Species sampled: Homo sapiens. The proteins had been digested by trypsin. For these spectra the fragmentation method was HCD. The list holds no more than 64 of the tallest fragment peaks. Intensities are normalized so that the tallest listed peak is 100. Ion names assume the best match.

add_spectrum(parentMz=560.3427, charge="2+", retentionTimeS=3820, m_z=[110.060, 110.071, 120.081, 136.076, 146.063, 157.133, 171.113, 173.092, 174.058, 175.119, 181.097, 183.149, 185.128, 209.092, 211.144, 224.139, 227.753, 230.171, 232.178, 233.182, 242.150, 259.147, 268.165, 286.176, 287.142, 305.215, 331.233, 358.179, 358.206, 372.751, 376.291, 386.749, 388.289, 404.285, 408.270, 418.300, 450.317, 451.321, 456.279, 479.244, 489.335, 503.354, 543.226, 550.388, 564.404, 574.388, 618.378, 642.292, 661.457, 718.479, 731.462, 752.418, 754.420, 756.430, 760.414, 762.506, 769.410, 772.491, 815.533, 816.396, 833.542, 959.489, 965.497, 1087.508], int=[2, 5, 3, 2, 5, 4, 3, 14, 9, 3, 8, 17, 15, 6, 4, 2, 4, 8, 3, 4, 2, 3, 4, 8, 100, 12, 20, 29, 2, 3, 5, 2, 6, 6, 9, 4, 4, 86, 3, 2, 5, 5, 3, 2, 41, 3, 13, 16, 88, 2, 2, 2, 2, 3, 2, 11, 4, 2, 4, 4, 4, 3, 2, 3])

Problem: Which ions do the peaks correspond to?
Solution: 451.321 y(1), 564.404 y(2), 661.457 y(3), 762.506 y(4), 833.542 y(5), 174.058 b(1), 287.142 b(2), 358.179 b(3), 372.751 y(4)-18^2, 815.533 y(5)-18, 408.270 y(5)-18^2, 146.063 a(1), 259.147 a(2), 157.133 int(IA-28), 173.092 int(AT), 183.149 int(PL-28), 185.128 int(IA), 211.144 int(PL), 268.165 int(IAT-18), 286.176 int(IAT), 305.215 intact tag

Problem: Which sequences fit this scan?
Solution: [Acetyl]-MIATPLK[TMTpro] (near certain, 99%)

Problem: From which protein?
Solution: Mis18-binding protein 1 (MIS18BP1, Q6P0N0), residues 1 to 7.

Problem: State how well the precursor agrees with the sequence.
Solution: theoretical_mz=560.3420; error=+1.3 ppm.